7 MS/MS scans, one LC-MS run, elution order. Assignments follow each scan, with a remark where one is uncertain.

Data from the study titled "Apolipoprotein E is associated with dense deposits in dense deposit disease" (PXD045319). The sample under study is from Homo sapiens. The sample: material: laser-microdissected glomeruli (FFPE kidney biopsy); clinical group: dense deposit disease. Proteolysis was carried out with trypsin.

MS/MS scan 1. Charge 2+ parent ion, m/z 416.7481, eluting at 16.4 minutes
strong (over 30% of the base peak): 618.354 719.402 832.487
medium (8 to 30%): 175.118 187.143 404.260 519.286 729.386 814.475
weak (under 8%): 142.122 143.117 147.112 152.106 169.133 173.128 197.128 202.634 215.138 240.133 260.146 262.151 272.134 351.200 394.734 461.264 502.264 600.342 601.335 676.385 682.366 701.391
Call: LTVDK(me)SR
ID confidence: 90%
Alternative assignments: none close
PTMs: methylation on K5; Calculated mass: 831.4814 Da; Precursor error: +0.3 ppm; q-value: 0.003; Residues whose order the peaks leave open: none
Labelled peaks:
832.487: precursor
719.402: y_6
618.354: y_5
519.286: y_4
404.260: y_3
187.143: a_2
175.118: y_1
215.138: b_2
197.128: b_2-H2O
351.200: y_6-H2O^2
262.151: y_2
502.264: y_4-NH3
260.146: y_4^2
600.342: y_5-H2O
701.391: y_6-H2O

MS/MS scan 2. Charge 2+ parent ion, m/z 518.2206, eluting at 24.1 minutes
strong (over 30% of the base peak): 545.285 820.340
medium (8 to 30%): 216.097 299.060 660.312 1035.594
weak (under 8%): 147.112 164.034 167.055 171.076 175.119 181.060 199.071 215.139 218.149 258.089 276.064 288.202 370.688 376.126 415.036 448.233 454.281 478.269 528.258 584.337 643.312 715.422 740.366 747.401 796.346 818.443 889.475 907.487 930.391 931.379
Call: SQC(cam)DPC(cam)LR
ID confidence: 99%
Alternative assignments: none close
PTMs: carbamidomethylation on C3 and carbamidomethylation on C6; Calculated mass: 1034.4274 Da; Precursor error: -0.7 ppm; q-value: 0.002; Residues whose order the peaks leave open: S1-Q2
Labelled peaks:
545.285: y_4
820.340: y_6
216.097: b_2
660.312: y_5
931.379: y_7-NH3
175.119: y_1
528.258: y_4-NH3
199.071: b_2-NH3
930.391: y_7-H2O
288.202: y_2
258.089: int(PC(cam))
448.233: y_3
276.064: int(C(cam)D)
376.126: b_3

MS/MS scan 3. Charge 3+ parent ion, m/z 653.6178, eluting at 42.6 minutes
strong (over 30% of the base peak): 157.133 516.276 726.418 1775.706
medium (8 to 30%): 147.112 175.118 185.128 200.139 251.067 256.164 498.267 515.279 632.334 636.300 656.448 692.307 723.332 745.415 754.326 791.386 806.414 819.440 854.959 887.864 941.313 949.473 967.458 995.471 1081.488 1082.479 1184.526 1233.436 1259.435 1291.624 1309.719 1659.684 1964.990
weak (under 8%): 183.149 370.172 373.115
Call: AIDEDC(cam)SQYEPIPGSQK plus a sodium ion in place of a proton (+21.982 Da), site not determined
ID confidence: 40%
Alternative assignments: none close
Labelled peaks:
516.276: y_5
157.133: a_2
726.418: y_7
887.864: y_15^2
185.128: b_2
1233.436: b_10
498.267: y_5-H2O
147.112: y_1
1659.684: y_14
370.172: int(PGSQ)

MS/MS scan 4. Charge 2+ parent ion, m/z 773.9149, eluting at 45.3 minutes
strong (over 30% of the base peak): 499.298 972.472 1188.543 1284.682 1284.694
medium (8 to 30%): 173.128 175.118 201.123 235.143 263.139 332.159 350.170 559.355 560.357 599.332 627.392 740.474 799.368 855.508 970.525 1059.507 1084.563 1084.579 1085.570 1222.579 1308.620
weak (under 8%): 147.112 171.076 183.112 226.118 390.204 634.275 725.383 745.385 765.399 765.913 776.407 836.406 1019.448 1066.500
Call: VYSLNDDLKPAK(fo)R
ID confidence: 85%
Alternative assignments: none close
PTMs: formylation on K12; Calculated mass: 1545.8151 Da; Precursor error: +0.1 ppm; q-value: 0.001; Residues whose order the peaks leave open: V1-Y2, P10-K12
Labelled peaks:
499.298: y_4
1284.694: y_11
175.118: y_1
740.474: y_6
1084.579: y_9
855.508: y_7
235.143: a_2
173.128: int(SL-CO)
627.392: y_5
263.139: b_2
201.123: int(SL)
970.525: y_8
599.332: y_10^2
332.159: b_3-H2O
350.170: b_3
765.399: precursor-NH3^2
183.112: int(SL-H2O)

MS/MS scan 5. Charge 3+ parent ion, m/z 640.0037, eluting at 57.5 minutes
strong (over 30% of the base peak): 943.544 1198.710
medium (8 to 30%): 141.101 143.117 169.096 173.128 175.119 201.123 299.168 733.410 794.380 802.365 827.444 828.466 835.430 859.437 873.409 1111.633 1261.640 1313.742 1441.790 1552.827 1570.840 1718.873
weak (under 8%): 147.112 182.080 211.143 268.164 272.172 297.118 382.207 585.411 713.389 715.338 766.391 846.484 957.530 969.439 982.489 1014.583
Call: SLM(ox)EQDVK(me)ENEALLLR
ID confidence: 80%
Alternative assignments: none close
Labelled peaks:
1198.710: y_10
1570.840: y_13
173.128: a_2
175.119: y_1
1441.790: y_12
827.444: y_14-CH4SO^2
201.123: b_2
859.437: y_14^2
1313.742: y_11
1552.827: y_13-H2O
957.530: y_8
585.411: y_5

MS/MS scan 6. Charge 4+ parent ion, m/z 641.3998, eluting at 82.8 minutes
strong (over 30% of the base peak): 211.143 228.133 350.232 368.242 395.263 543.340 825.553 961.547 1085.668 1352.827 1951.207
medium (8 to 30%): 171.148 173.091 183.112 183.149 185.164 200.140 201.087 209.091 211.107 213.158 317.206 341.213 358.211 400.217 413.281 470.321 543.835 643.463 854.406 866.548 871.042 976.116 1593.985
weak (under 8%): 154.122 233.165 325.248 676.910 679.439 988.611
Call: LNLVATPLFLKPGIPYPIK(me)VQVK
ID confidence: 35%
Alternative assignments: none close
Labelled peaks:
228.133: b_2
1951.207: y_17
1085.668: y_9
825.553: y_7
1352.827: y_12
211.143: int(PL)
543.340: y_9^2
976.116: y_17^2
413.281: y_7^2
341.213: b_3
183.149: int(PL-CO)
871.042: y_15^2
358.211: int(PLF)
185.164: int(LV-CO)
200.140: a_2
211.107: b_2-NH3
1593.985: y_14
213.158: int(LV)
173.091: int(AT)
676.910: y_12^2
988.611: y_8

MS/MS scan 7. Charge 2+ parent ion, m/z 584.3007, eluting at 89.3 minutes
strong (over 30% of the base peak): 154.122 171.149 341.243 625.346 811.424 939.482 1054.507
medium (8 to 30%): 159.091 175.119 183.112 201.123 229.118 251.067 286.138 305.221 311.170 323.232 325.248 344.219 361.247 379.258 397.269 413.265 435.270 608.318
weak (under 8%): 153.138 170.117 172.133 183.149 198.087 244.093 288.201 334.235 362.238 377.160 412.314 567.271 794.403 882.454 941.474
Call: LDGAWW(kyn)FLR
ID confidence: 90%
Alternative assignments: none close
PTMs: oxidation to kynurenine on W6; Calculated mass: 1166.5873 Da; Precursor error: -0.4 ppm; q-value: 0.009; Residues whose order the peaks leave open: none
Labelled peaks:
1054.507: y_8
939.482: y_7
811.424: y_5
625.346: y_4
608.318: y_4-NH3
286.138: b_3
435.270: y_3
159.091: Imm-W
229.118: b_2
201.123: a_2
175.119: y_1
882.454: y_6
288.201: y_2
244.093: int(DGA)
377.160: int(WW(kyn))
794.403: y_5-NH3